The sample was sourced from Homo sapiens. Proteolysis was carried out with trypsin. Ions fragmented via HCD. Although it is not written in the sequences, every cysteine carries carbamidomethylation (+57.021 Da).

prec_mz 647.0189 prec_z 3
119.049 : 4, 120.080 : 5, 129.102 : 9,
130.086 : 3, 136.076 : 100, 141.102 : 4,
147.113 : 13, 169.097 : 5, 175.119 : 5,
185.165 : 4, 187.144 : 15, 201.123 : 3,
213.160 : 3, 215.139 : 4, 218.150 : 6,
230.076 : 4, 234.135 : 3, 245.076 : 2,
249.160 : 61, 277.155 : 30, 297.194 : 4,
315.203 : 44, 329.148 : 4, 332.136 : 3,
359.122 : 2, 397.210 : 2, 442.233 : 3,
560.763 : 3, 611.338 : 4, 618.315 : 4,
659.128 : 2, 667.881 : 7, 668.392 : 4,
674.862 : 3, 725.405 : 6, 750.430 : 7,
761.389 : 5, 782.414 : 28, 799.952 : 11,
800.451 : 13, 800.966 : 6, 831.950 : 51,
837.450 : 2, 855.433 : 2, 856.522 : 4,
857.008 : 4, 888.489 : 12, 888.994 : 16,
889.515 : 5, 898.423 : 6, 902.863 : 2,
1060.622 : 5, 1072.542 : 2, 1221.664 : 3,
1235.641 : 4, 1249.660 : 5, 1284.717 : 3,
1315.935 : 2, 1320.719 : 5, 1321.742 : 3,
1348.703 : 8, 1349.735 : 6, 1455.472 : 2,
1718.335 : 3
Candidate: YLVNDLVLRDYM[Oxidation]IPAK
Conf.: 99%
Molecular formula: C89H143N21O25S | Matched intensity: 73% | Bonds covered: 8 of 15 | Protein: Cholesterol side-chain cleavage enzyme, mitochondrial (CYP11A1, P05108) | Location: 397-412 | Residues the ladder does not order: N4-D5, V7-I13
Annotation:
119.049 : 4 (?), 120.080 : 5 (?), 129.102 : 9 (y(1)-H2O),
130.086 : 3 (y(1)-NH3), 136.076 : 100 (immonium Y), 141.102 : 4 (internal PA-CO),
147.113 : 13 (y(1)), 169.097 : 5 (internal PA), 175.119 : 5 (?),
185.165 : 4 (internal LV-CO), 187.144 : 15 (?), 201.123 : 3 (y(2)-NH3),
213.160 : 3 (internal LV), 215.139 : 4 (?), 218.150 : 6 (y(2)),
230.076 : 4 (internal ND), 234.135 : 3 (?), 245.076 : 2 (?),
249.160 : 61 (a(2)), 277.155 : 30 (b(2)), 297.194 : 4 (y(3)-H2O),
315.203 : 44 (y(3)), 329.148 : 4 (internal VND), 332.136 : 3 (?),
359.122 : 2 (?), 397.210 : 2 (?), 442.233 : 3 (internal LVND),
560.763 : 3 (?), 611.338 : 4 (y(10)++), 618.315 : 4 (?),
659.128 : 2 (?), 667.881 : 7 (y(11)++), 668.392 : 4 (?),
674.862 : 3 (?), 725.405 : 6 (?), 750.430 : 7 (?),
761.389 : 5 (?), 782.414 : 28 (y(13)++), 799.952 : 11 (y(14)-CH4SO++),
800.451 : 13 (y(14)-CH4SO++ iso1), 800.966 : 6 (?), 831.950 : 51 (y(14)++),
837.450 : 2 (?), 855.433 : 2 (?), 856.522 : 4 (?),
857.008 : 4 (?), 888.489 : 12 (y(15)++), 888.994 : 16 (y(15)++ iso1),
889.515 : 5 (?), 898.423 : 6 (?), 902.863 : 2 (?),
1060.622 : 5 (?), 1072.542 : 2 (?), 1221.664 : 3 (y(10)),
1235.641 : 4 (?), 1249.660 : 5 (?), 1284.717 : 3 (?),
1315.935 : 2 (?), 1320.719 : 5 (?), 1321.742 : 3 (?),
1348.703 : 8 (?), 1349.735 : 6 (?), 1455.472 : 2 (?),
1718.335 : 3 (?)